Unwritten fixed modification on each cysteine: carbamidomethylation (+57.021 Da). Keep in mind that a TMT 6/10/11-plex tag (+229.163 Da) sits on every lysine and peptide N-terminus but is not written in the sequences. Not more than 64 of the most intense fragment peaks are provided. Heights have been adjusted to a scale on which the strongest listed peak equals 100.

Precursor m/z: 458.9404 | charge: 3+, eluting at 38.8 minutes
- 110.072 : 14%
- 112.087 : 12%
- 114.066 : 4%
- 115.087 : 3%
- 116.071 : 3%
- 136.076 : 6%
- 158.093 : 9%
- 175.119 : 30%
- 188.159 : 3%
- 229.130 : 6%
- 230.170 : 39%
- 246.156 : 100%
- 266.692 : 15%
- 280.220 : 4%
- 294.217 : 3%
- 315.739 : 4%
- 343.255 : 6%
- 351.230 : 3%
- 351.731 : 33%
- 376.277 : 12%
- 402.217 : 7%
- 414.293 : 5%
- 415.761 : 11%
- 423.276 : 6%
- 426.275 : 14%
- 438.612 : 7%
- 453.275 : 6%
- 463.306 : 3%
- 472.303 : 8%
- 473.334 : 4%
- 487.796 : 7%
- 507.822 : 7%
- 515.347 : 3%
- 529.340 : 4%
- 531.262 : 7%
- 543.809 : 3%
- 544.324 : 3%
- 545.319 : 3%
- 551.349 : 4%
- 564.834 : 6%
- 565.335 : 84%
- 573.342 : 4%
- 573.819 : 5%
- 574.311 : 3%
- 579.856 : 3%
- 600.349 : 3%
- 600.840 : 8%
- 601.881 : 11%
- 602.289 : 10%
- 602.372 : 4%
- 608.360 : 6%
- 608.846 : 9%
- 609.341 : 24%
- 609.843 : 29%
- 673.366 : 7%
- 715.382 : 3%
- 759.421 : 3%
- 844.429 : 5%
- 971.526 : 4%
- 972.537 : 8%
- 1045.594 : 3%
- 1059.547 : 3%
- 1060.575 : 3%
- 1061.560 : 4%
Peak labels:
- y1 +R, 175.12
- y2 +A, 246.16
- y6, 673.37
- b1(2+) +K, 294.22
- b2(2+) +D, 351.73
- b3(2+) +Q, 415.76
- b4(2+) +L, 472.30
- b5(2+) +A, 507.82
- b6(2+) +D, 565.34
- y1-NH3, 158.09
- y2-NH3, 229.13
- imm. R-NH3, 112.09
- whole tag, 230.17
Matches:
* KDQLADAR, 98%
Modifications: only the fixed ones | Monoisotopic mass: 1373.8033 Da | Precursor error: -2.8 ppm | Intensity explained: 52% | Backbone bonds with an ion: 7 of 7 | Observed mass: 1373.799 Da | Order not fixed by the main ion series: none

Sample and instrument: The sample analysed here came from Mus musculus. FACS-sorted Lin- Sca1- Kit+ cells; RIPA lysis, methanol-chloroform precipitation, TCEP/iodoacetamide, trypsin; TMT 6-plex labelling, offline C18 reversed-phase fractionation into 10 pools; nanoLC C18, Q Exactive Plus, top-20 DDA HCD. The sample: material: bone marrow myeloid progenitor cells (Lineage- Sca1- Kit+); genotypes mixed: control (Elp3 floxed) and Elp3-deficient (Elp3 floxed vav-iCre), 3 each. Enzyme: trypsin.